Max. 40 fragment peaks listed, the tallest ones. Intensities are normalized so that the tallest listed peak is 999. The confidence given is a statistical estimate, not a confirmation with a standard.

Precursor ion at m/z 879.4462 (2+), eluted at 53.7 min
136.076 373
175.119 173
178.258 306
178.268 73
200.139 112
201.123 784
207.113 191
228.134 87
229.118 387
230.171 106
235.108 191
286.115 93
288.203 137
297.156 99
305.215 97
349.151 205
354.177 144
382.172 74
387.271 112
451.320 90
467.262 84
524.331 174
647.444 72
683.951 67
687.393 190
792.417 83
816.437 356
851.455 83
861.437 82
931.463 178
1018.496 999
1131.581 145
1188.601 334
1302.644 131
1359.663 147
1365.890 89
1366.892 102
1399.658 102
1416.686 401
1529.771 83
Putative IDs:
1) DILGGNGISDEYHVIR (confidence 99%)
Modified residues: none | Chemical formula: C76H120N22O26 | Precursor mass error: +2.0 ppm | Matched intensity: 70% | Bonds covered: 14 of 15 | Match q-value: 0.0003 | Organism: Mus musculus | Measured neutral mass: 1756.878 Da | Residues the ladder does not order: D1-I2
Annotation: imm Y = 136.076, y1 = 175.119, a2 = 201.123, internal LGG = 228.134, b2 = 229.118, internal GGNG = 286.115, y2 = 288.203, y3 = 387.271, y4 = 524.331, y5 = 687.393, y6 = 816.437, y7 = 931.463, y8 = 1018.496, y9 = 1131.581, y10 = 1188.601, y11 = 1302.644, y12 = 1359.663, y13-NH3 = 1399.658, y13 = 1416.686, y14 = 1529.771

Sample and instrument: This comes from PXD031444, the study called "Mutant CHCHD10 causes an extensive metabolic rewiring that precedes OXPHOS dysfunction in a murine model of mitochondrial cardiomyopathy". Taxonomy: Mus musculus. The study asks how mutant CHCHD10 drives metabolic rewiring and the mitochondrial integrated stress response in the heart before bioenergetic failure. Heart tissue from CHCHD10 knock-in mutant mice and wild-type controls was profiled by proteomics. Conditions of this sample: material: heart. Proteolytic enzyme: trypsin. Recorded with HCD fragmentation (instrument: Orbitrap Fusion Lumos).